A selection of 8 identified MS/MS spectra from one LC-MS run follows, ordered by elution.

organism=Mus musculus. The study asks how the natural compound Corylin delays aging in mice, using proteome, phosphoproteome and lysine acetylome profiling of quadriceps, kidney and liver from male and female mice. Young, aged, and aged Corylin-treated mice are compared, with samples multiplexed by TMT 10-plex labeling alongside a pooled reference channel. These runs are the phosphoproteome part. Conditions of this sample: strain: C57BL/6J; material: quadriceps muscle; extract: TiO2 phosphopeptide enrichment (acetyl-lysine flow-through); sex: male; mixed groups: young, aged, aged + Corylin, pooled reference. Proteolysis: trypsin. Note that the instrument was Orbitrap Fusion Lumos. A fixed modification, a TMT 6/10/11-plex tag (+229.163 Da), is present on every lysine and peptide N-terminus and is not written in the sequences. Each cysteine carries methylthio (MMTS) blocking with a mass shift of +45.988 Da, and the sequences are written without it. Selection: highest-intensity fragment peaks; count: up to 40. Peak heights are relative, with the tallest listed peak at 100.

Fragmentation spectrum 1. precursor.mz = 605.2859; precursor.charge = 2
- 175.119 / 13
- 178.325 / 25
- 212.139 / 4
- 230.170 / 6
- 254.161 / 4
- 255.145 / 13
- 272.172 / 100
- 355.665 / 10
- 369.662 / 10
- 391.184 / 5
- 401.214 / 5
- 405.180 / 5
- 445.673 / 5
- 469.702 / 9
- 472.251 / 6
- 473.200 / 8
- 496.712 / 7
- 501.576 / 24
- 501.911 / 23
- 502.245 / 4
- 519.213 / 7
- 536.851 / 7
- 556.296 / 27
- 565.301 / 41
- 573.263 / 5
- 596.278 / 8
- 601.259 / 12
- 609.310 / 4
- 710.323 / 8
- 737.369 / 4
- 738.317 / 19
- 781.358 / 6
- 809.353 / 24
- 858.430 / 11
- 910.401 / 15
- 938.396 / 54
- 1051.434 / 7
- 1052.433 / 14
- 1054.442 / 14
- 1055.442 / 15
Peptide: Y[+79.9663]QHAEPR [99%]
Peak labels:
  175.119 y1
  230.170 intact tag
  254.161 y2-H2O
  255.145 y2-NH3
  272.172 y2
  401.214 y3
  405.180 b4++
  469.702 b5++
  472.251 y4
  473.200 b1
  556.296 p-H3PO4++
  573.263 a2
  596.278 p-H2O++
  601.259 b2
  609.310 y5
  710.323 a3
  737.369 y6
  738.317 b3
  781.358 a4
  809.353 b4
  910.401 a5
  938.396 b5

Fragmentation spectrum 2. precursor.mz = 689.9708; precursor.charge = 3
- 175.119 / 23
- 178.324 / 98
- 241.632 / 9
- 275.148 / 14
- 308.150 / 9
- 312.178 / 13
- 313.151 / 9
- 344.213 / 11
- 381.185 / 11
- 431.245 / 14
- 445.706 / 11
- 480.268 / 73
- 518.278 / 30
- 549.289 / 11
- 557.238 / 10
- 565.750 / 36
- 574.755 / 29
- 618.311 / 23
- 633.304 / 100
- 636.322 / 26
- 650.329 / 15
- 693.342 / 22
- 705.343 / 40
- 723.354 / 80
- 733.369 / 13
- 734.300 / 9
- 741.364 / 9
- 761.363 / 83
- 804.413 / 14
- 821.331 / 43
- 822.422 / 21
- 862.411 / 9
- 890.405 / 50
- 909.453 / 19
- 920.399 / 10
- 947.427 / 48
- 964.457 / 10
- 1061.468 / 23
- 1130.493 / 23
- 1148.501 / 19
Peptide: NSSDQEGNSVSSS[+79.9663]PAHR [99%]
Peak labels:
  175.119 y1
  275.148 y5-H3PO4++
  312.178 y2
  344.213 b1
  431.245 b2
  480.268 y4
  518.278 b3
  549.289 y5-H3PO4
  633.304 b4
  636.322 y6-H3PO4
  723.354 y7-H3PO4
  733.369 a5
  734.300 y6
  761.363 b5
  821.331 y7
  822.422 y8-H3PO4
  862.411 a6
  890.405 b6
  909.453 y9-H3PO4
  920.399 y8
  947.427 b7
  1061.468 b8
  1130.493 b9-H2O
  1148.501 b9

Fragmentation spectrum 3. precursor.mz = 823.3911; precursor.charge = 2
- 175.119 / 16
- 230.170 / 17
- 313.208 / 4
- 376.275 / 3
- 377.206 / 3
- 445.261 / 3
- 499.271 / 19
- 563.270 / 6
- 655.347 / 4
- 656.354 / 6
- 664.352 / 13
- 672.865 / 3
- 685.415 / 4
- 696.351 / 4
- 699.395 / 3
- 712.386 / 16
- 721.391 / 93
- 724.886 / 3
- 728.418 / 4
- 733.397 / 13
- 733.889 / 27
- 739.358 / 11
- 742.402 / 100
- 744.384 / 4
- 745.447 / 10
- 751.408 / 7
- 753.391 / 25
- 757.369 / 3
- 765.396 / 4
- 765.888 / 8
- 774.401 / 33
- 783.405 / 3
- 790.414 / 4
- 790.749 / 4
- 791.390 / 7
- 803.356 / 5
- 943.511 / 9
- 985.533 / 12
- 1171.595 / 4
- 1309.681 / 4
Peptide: M[+15.9949]ADGGGS[+79.9663]PFLGRR [90%]
Peak labels:
  175.119 y1
  230.170 intact tag
  313.208 y2-H2O
  377.206 b1
  499.271 b3-CH4SO
  563.270 b3
  728.418 y6-NH3
  745.447 y6
  774.401 p-H3PO4++
  791.390 p-CH4SO++
  803.356 b7-H3PO4
  985.533 y10-H3PO4
  1171.595 y12-H3PO4

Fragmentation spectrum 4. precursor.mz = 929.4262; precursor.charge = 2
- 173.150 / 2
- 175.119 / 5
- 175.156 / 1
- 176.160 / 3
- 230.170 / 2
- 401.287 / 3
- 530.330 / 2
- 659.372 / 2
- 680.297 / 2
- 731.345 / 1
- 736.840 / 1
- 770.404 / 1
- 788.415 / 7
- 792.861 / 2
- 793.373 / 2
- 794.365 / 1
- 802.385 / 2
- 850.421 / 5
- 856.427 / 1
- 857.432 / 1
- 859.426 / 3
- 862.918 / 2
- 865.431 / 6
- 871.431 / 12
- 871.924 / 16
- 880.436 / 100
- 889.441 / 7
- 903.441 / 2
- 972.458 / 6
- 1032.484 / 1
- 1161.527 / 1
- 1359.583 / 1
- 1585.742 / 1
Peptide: S[+79.9663]SGREEDEEELLR [90%]; or SS[+79.9663]GREEDEEELLR [5%]
Peak labels, taking the likeliest candidate:
  175.119 y1
  230.170 intact tag
  401.287 y3
  530.330 y4
  659.372 y5
  680.297 b4-NH3
  731.345 y12++
  736.840 b11-H3PO4++
  770.404 y6-H2O
  788.415 y6
  857.432 b6-H3PO4
  880.436 p-H3PO4++
  903.441 y7
  972.458 b7-H3PO4
  1032.484 y8
  1161.527 y9
  1359.583 b10-H3PO4
  1585.742 b12-H3PO4

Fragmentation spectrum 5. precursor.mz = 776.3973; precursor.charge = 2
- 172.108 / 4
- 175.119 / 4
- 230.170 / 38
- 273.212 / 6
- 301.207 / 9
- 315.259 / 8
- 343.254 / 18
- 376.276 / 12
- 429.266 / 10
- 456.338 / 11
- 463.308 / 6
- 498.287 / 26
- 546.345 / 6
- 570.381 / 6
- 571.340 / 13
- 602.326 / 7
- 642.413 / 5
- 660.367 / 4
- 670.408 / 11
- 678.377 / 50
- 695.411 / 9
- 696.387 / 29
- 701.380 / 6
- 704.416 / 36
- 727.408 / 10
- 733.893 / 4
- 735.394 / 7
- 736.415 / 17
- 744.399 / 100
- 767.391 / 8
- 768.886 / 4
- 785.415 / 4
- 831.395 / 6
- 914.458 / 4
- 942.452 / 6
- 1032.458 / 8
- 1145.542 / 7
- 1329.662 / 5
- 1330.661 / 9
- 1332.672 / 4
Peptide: LINY[+79.9663]EM[+15.9949]SK [99%]
Peak labels:
  230.170 intact tag
  315.259 a1
  343.254 b1
  376.276 y1
  456.338 b2
  463.308 y2
  546.345 y3-CH4SO
  570.381 b3
  727.408 p-H3PO4++
  744.399 p-CH4SO++
  767.391 p-H2O++
  914.458 a5
  942.452 b5
  1032.458 y6-CH4SO
  1145.542 y7-CH4SO

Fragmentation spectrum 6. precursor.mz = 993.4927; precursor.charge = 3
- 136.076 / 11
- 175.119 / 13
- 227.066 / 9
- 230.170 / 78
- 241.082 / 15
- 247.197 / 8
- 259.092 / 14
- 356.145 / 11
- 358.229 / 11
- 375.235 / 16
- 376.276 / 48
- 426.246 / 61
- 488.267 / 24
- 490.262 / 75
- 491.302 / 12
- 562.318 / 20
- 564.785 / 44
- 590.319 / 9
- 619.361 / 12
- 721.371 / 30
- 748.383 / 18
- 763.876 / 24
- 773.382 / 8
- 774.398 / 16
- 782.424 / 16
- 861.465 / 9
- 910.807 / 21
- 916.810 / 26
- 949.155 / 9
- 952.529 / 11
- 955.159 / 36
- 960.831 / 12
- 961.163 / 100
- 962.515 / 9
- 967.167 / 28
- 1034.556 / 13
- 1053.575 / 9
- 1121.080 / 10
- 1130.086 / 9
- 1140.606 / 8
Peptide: QGFPDRES[+79.9663]PVSDLTSTGLYQDK [98%]
Peak labels:
  136.076 immonium Y
  230.170 intact tag
  358.229 b1
  376.276 y1
  491.302 y2
  562.318 b3
  564.785 b8-H3PO4++
  619.361 y3
  763.876 b12-H3PO4++
  774.398 b5
  782.424 y4
  952.529 y6
  960.831 p-H3PO4+++
  1053.575 y7
  1140.606 y8

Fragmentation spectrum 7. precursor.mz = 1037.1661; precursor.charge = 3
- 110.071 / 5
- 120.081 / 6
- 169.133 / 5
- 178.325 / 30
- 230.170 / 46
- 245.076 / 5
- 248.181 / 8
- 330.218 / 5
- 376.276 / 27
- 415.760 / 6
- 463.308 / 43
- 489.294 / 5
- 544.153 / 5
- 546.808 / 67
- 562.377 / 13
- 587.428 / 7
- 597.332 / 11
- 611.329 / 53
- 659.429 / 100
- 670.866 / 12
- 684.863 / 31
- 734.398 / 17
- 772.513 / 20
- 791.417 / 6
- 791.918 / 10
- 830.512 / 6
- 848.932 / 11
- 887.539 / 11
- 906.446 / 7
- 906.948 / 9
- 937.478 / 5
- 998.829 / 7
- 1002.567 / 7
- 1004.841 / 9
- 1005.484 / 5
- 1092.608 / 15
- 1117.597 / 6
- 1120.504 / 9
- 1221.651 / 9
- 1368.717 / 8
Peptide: KGGEFDEFVNDDT[+79.9663]DDDLPVSK [99%]
Peak labels:
  120.081 immonium F
  230.170 intact tag
  245.076 internal DE
  330.218 y4++
  376.276 y1
  415.760 b4++
  463.308 y2
  489.294 b5++
  546.808 b6++
  562.377 y3
  587.428 b1
  611.329 b7++
  659.429 y4
  684.863 b8++
  734.398 b9++
  772.513 y5
  791.417 b10++
  791.918 b10++ iso1
  830.512 b4
  848.932 b11++
  887.539 y6
  906.446 b12++
  906.948 b12++ iso1
  1002.567 y7
  1005.484 b14-H3PO4++
  1092.608 b6
  1117.597 y8
  1120.504 b16-H3PO4++
  1221.651 b7
  1368.717 b8

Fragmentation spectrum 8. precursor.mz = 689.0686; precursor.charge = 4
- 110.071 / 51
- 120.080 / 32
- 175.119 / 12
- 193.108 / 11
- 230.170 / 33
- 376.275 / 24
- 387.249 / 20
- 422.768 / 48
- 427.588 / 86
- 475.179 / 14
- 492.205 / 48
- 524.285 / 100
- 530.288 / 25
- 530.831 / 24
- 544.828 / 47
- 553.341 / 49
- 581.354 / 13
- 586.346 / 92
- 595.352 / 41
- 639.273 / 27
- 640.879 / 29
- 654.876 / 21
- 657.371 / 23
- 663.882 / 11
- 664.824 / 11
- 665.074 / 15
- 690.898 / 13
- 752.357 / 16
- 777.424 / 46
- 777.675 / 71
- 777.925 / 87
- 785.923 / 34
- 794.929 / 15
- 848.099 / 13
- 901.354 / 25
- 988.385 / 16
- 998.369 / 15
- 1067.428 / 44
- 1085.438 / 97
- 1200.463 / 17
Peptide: GKEAPFT[+79.9663]HFDPSCLFPACR [99%]
Peak labels:
  110.071 immonium H
  120.080 immonium F
  175.119 y1
  230.170 intact tag
  387.249 b3++
  422.768 b4++
  475.179 y4-NH3
  492.205 y4
  544.828 b6++
  586.346 b7-H3PO4++
  639.273 y5
  654.876 b8-H3PO4++
  752.357 y6
  785.923 b10-H3PO4++
  901.354 y7
  988.385 y8
  1067.428 y9-H2O
  1085.438 y9
  1200.463 y10